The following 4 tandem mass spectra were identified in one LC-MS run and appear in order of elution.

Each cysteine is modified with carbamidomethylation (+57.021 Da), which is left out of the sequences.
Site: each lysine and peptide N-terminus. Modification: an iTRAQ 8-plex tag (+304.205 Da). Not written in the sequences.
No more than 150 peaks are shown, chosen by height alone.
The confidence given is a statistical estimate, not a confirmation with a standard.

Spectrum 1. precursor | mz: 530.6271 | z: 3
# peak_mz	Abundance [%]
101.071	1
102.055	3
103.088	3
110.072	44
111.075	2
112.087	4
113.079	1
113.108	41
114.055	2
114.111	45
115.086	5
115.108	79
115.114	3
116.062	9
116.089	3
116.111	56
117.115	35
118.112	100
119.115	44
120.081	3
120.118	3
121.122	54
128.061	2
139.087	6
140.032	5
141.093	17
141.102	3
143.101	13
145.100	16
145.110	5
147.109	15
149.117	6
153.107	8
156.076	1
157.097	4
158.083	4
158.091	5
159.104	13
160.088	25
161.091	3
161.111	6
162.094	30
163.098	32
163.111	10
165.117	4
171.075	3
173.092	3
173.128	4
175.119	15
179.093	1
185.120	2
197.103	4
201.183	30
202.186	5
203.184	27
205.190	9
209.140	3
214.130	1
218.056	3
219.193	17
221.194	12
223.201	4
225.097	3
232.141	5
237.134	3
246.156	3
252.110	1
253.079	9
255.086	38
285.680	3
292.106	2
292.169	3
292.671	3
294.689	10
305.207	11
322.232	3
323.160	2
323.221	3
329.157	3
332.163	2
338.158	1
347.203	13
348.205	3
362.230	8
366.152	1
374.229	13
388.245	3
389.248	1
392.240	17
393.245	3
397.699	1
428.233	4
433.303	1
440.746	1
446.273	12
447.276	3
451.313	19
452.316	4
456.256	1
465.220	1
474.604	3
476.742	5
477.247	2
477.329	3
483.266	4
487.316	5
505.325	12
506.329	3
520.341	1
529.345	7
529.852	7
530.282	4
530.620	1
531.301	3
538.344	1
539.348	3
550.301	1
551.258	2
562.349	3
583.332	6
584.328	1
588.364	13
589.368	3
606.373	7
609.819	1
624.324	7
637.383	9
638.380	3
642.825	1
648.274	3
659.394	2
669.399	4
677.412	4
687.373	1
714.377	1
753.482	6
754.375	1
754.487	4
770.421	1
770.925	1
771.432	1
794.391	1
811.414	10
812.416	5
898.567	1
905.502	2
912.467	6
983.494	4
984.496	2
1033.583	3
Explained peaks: y1 at 175.119, y2 at 246.156, y3 at 347.203, y4 at 446.273, y5 at 583.332, y5²⁺ at 292.169, y8 at 811.414, y9 at 912.467, y10 at 983.494, b1 at 392.240, b2 at 505.325, b3 at 606.373, b4 at 677.412, y1-NH3 at 158.091, y8-NH3 at 794.391, y8-NH3²⁺ at 397.699, b2-H2O at 487.316, b3-H2O at 588.364, b4-H2O at 659.394, a2 at 477.329, int. GGNH at 366.152, Imm-H at 110.072, Imm-R-NH3 at 112.087, reporter ion at 113.108, reporter ion at 114.111, reporter ion at 115.108, reporter ion at 115.114, reporter ion at 116.111, reporter ion at 117.115, reporter ion at 118.112, reporter ion at 119.115, reporter ion at 120.118, reporter ion at 121.122, Imm-H 13C at 111.075, y5²⁺ 13C at 292.671, y3 13C at 348.205, b1 13C at 393.245, y4 13C at 447.276, b2 13C at 506.329, b3-H2O 13C at 589.368, y8 13C at 812.416, y10 13C at 984.496
What it could be:
1) SLTATGGNHVTAR picked at isotope +1, 0.99
Explained intensity: 51%; Bonds covered: 10 of 12; Neutral mass: 1588.859 Da (M+1 peak)

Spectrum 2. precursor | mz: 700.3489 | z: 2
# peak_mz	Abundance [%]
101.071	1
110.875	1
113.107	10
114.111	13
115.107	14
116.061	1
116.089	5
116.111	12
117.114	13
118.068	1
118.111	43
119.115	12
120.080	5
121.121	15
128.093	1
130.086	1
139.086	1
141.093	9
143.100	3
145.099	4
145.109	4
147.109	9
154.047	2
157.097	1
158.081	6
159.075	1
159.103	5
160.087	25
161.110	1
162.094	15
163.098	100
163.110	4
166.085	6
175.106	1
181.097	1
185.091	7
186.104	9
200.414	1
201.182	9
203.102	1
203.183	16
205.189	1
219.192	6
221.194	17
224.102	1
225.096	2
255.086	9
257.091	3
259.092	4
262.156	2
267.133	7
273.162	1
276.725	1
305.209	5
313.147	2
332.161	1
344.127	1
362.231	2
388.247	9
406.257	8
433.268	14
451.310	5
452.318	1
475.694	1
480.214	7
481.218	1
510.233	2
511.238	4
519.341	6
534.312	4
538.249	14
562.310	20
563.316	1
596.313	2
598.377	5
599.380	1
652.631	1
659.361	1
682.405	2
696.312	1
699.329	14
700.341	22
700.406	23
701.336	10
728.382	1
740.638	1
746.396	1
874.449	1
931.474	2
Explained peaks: y1 at 166.085, y2 at 267.133, b1 at 433.268, b2 at 562.310, b3 at 659.361, b4 at 746.396, b5 at 874.449, b6 at 931.474, b4-H2O at 728.382, a2 at 534.312, Imm-Q at 101.071, intact tag at 305.209, reporter ion at 113.107, reporter ion at 114.111, reporter ion at 115.107, reporter ion at 116.111, reporter ion at 117.114, reporter ion at 118.111, reporter ion at 119.115, reporter ion at 121.121, b2 13C at 563.316
What it could be:
1) QEPSQGTTTF, 0.90
Error: -7.2 ppm; Explained intensity: 31%; Bonds covered: 8 of 9; Neutral mass: 1398.683 Da

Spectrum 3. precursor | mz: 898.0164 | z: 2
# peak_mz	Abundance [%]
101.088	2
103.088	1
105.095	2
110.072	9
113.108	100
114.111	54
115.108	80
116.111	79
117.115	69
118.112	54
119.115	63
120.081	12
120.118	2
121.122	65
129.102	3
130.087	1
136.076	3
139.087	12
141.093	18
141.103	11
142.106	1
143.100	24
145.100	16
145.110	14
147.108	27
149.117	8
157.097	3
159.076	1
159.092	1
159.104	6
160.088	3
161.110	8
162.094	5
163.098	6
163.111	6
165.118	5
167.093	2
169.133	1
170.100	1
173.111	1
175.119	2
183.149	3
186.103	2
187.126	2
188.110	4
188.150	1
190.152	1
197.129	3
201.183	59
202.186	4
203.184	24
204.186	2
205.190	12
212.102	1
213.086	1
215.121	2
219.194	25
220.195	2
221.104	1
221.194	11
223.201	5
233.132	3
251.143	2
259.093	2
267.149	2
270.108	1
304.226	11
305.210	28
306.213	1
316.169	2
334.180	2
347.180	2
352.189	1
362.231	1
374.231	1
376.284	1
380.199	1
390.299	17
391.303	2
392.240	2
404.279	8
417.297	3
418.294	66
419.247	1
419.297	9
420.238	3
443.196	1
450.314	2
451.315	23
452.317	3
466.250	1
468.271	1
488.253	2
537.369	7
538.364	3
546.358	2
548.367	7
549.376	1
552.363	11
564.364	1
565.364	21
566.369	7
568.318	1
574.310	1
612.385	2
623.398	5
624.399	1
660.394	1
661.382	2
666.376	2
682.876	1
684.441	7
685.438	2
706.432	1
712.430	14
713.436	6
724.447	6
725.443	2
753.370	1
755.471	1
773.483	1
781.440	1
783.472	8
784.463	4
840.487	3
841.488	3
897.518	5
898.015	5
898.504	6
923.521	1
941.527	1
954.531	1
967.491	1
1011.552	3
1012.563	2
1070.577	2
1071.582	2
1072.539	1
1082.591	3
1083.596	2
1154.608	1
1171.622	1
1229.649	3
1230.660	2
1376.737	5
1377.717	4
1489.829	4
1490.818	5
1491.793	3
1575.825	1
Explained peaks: y1 at 451.315, y2 at 552.363, y3 at 623.398, y4 at 724.447, y6 at 954.531, y7 at 1011.552, y8 at 1082.591, y9 at 1229.649, y10 at 1376.737, b1 at 418.294, b2 at 565.364, b3 at 712.430, b4 at 783.472, b5 at 840.487, b6 at 941.527, b7 at 1070.577, b8 at 1171.622, y4-H2O at 706.432, b6-H2O at 923.521, a1 at 390.299, a2 at 537.369, a3 at 684.441, a4 at 755.471, intact tag at 305.210, reporter ion at 113.108, reporter ion at 114.111, reporter ion at 115.108, reporter ion at 116.111, reporter ion at 117.115, reporter ion at 118.112, reporter ion at 119.115, reporter ion at 120.118, reporter ion at 121.122, intact tag 13C at 306.213, a1 13C at 391.303, b1 13C at 419.297, y1 13C at 452.317, b2 13C at 566.369, y3 13C at 624.399, a3 13C at 685.438, b3 13C at 713.436, b5 13C at 841.488, y7 13C at 1012.563, b7 13C at 1071.582, y8 13C at 1083.596, y9 13C at 1230.660
What it could be:
1) IFFAGTETATK picked at isotope +1, 0.99
Explained intensity: 63%; Bonds covered: 10 of 10; Neutral mass: 1794.018 Da (M+1 peak)

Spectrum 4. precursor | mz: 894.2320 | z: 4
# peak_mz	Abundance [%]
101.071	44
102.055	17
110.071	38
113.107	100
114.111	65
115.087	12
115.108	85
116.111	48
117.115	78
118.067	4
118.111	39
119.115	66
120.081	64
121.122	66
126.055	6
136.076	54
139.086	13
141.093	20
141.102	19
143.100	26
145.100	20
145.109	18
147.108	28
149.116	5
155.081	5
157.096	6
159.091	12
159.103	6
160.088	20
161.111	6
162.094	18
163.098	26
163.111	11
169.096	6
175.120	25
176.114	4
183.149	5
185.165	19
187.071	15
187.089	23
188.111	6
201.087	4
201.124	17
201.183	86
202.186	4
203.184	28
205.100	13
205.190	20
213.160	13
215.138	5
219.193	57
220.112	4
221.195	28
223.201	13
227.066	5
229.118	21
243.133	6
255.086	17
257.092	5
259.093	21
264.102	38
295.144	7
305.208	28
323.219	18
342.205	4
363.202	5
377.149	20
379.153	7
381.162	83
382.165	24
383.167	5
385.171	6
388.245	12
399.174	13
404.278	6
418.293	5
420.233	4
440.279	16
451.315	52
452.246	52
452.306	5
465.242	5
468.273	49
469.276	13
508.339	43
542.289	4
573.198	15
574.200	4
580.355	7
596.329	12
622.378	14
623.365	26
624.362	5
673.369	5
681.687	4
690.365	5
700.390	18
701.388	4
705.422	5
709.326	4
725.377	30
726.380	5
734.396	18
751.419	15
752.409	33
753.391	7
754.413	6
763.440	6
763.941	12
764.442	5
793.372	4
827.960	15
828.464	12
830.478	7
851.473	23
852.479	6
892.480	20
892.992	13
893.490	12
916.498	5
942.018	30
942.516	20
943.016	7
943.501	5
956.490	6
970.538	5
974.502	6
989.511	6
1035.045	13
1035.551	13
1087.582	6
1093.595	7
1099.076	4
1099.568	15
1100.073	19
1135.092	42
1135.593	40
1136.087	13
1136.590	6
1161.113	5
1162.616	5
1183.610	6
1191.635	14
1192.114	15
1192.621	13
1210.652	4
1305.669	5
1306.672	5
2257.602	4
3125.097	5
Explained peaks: y1 at 451.315, y2 at 508.339, y3 at 623.365, y4 at 752.409, y5 at 851.473, b3 at 596.329, b4 at 725.377, b8 at 1093.595, b9²⁺ at 763.440, b10²⁺ at 827.960, b11²⁺ at 892.480, b12²⁺ at 942.018, b13²⁺ at 970.538, b14²⁺ at 1035.045, b15²⁺ at 1099.568, b16²⁺ at 1135.092, b17²⁺ at 1191.635, b19²⁺ at 1305.669, y4-H2O at 734.396, int. EPAS at 385.171, Imm-E at 102.055, reporter ion at 113.107, reporter ion at 114.111, reporter ion at 115.108, reporter ion at 116.111, reporter ion at 117.115, reporter ion at 118.111, reporter ion at 119.115, reporter ion at 121.122, y3 13C at 624.362, b4 13C at 726.380, b10²⁺ 13C at 828.464, y5 13C at 852.479, b12²⁺ 13C at 942.516, b12²⁺ 13C2 at 943.016, b14²⁺ 13C at 1035.551, b15²⁺ 13C at 1100.073, b16²⁺ 13C at 1135.593, b16²⁺ 13C2 at 1136.087, b16²⁺ 13C3 at 1136.590
What it could be:
1) SGFEPASLKEEVGEEAIVELVEN[Deamidated]GK, 0.98
Error: -6.7 ppm; Explained intensity: 41%; Bonds covered: 18 of 24; Neutral mass: 3572.899 Da

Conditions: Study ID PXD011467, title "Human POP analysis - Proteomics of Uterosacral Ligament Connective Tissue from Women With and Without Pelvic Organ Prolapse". Sampled organism(s): Homo sapiens. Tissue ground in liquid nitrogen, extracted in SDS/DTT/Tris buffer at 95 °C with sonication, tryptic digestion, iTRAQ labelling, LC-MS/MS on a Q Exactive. Experimental condition: material: uterosacral ligament connective tissue. Proteins were subjected to digestion with trypsin. Spectra from Q Exactive.